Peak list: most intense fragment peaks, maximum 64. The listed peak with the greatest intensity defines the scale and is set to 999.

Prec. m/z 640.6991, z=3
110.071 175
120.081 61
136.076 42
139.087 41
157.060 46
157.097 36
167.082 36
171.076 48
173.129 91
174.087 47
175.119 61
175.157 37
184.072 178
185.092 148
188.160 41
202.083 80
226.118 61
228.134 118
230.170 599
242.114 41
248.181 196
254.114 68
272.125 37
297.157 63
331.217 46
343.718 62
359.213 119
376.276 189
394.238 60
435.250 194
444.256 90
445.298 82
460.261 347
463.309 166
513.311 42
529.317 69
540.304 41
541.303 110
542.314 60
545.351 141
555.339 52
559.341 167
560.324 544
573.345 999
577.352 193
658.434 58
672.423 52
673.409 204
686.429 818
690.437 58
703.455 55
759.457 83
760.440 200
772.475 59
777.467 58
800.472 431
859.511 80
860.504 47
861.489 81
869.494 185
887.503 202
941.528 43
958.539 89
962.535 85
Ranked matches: not identified

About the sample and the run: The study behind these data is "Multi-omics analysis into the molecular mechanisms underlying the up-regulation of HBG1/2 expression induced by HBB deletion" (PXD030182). The sample is from Homo sapiens. The study asks how homozygous knockout of HBB in the human erythroid progenitor cell line HUDEP2 leads to up-regulation of HBG1/2 (fetal globin). Wild-type and HBB-knockout cells (three biological replicates each) were compared by ATAC-seq, RNA-seq, TMT-labelled proteomics and TiO2-enriched phosphoproteomics. FASP trypsin digestion, 6-plex TMT labelling, HPLC peptide fractionation, TiO2 phosphopeptide enrichment; nano-LC (EASY-nLC 1000) C18 gradient with formic acid/acetonitrile, Orbitrap Exploris 480, DDA top-15 HCD. Recorded for this sample: strain: HUDEP2; material: cells; mixed conditions: wild type and HBB knockout. Enzyme: trypsin. Fragment ions were generated by HCD.